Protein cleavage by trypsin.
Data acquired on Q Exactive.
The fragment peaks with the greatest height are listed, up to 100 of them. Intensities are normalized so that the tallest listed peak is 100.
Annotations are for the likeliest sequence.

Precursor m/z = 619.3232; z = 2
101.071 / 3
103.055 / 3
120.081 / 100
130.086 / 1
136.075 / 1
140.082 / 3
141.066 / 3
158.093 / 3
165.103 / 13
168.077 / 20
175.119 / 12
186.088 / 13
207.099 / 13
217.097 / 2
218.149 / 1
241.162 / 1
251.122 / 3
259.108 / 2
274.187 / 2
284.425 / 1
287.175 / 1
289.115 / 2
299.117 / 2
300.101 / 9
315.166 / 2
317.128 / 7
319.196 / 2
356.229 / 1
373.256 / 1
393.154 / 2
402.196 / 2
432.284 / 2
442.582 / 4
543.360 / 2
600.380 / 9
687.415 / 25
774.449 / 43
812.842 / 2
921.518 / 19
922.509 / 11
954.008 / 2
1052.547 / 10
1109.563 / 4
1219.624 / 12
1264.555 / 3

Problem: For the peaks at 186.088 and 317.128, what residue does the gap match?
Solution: gap=131.040; residue=methionine (M); residue mass=131.040

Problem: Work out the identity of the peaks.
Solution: 120.081 imm F, 774.449 y8, 687.415 y7, 168.077 b2-H2O, 921.518 y9, 186.088 b2, 175.119 y1, 1052.547 y10, 600.380 y6, 300.101 b3-NH3, 317.128 b3, 101.071 a1, 158.093 a2, 299.117 b3-H2O, 289.115 int(SSGG), 315.166 int(SGGI), 274.187 y2, 543.360 y5, 356.229 y3-NH3, 373.256 y3

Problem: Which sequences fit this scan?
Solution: QGMFSSGGIVVR [almost certain, 99%]

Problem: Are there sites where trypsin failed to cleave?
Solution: No missed cleavages.

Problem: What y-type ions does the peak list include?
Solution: y1, y2, y3, y5, y6, y7, y8, y9 and y10.